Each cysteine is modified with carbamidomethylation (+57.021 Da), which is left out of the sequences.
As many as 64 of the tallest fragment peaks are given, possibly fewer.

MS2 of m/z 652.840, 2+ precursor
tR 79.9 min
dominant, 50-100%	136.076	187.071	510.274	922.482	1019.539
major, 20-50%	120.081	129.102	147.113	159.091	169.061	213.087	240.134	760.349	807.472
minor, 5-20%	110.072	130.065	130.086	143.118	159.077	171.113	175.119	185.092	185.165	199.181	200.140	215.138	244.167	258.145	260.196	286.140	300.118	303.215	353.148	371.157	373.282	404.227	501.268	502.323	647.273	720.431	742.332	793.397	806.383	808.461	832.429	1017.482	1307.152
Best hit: EGVPDSAFELLK
Match probability: 99%
Close rivals: n/a
PTMs: none
Calculated monoisotopic mass: 1303.6660 Da
Share of listed intensity explained: 66%
Bond coverage: 9 of 11
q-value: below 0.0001
Protein match: Pentatricopeptide repeat-containing protein-mitochondrial domain-containing protein (LOC101265514, A0A3Q7JU72)
Protein positions: 491-502
Neutral mass: 1303.665 Da
Order not shown by the fragments: E1-G2, A7-F8
Assignments:
y1	147.11
y2	260.20
y3	373.28
y4	502.32
y6	720.43
y7	807.47
y8	922.48
y9	1019.54
y9^2	510.27
b2	187.07
b3	286.14
y1-H2O	129.10
y1-NH3	130.09
y9-H2O^2	501.27
b2-H2O	169.06
a2	159.08
a3	258.15
internal-PD-CO	185.09
internal-PD	213.09
internal-PDS	300.12
internal-PDSA	371.16
F immonium	120.08

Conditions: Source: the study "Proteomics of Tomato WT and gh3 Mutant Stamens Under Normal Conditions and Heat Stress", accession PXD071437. Species of origin: Solanum lycopersicum. Sample conditions: strain: Micro-Tom; material: stamens from 10 mm floral buds. The enzyme used for digestion was trypsin. The instrument was Q Exactive.